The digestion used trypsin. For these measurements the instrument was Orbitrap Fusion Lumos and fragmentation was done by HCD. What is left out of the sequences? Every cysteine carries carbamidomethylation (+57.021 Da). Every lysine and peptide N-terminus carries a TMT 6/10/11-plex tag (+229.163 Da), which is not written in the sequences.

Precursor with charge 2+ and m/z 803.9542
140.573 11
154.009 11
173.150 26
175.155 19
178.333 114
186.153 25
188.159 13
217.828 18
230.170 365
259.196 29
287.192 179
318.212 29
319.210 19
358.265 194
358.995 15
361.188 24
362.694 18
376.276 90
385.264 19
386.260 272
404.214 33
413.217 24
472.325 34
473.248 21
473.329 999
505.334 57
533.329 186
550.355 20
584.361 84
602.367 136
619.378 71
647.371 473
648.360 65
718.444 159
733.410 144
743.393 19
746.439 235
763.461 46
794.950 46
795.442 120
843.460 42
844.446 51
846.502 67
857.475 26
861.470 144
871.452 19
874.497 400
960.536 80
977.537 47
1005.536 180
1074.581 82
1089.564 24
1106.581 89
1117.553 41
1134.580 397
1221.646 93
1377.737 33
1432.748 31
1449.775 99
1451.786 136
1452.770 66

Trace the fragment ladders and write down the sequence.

The precursor, m/z 803.9542 with charge state 2+, has neutral mass 1605.894 Da.

The y-ion series, read from the C-terminus, with a start of 19.018 (water plus a proton):
y1 376.276: +357.258 = K(+229.16)
y2 473.329: +97.053 = P
y3 602.367: +129.038 = E
y4 733.410: +131.043 = M
y5 861.470: +128.060 = Q
y6 960.536: +99.066 = V
y7 1074.581: +114.045 = N
y8 1221.646: +147.065 = F
From the end of the y ladder to the whole peptide (MH+): 385.26 = a mass that would fit R, or G + V, after taking off the terminal +229.16

Beginning at a proton (1.007), read the b ions from the N-terminus:
b1 287.192: +286.185 = G with the terminal +229.16
b2 386.260: +99.068 = V
b3 533.329: +147.069 = F
b4 647.371: +114.042 = N
b5 746.439: +99.068 = V
b6 874.497: +128.058 = Q
b7 1005.536: +131.039 = M
b8 1134.580: +129.044 = E
Last b ion to whole peptide (MH+, less water): 454.31 = a mass that would fit K(+229.16) + P

We match the spectrum to GVFNVQMEPK, calculated mass 1605.895 Da.

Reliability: 0.99
Ion assignments: 230.17 whole tag | 259.20 a1 | 287.19 b1 | 358.27 a2 | 361.19 int VFN | 376.28 y1 | 386.26 b2 | 473.33 y2 | 505.33 a3 | 533.33 b3 | 584.36 y3-H2O | 602.37 y3 | 619.38 a4 | 647.37 b4 | 718.44 a5 | 733.41 y4 | 746.44 b5 | 794.95 precursor-H2O 2+ | 795.44 precursor-NH3 2+ | 843.46 y5-H2O | 844.45 y5-NH3 | 846.50 a6 | 857.48 b6-NH3 | 861.47 y5 | 874.50 b6 | 960.54 y6 | 977.54 a7 | 1005.54 b7 | 1074.58 y7 | 1106.58 a8 | 1117.55 b8-NH3 | 1134.58 b8 | 1221.65 y8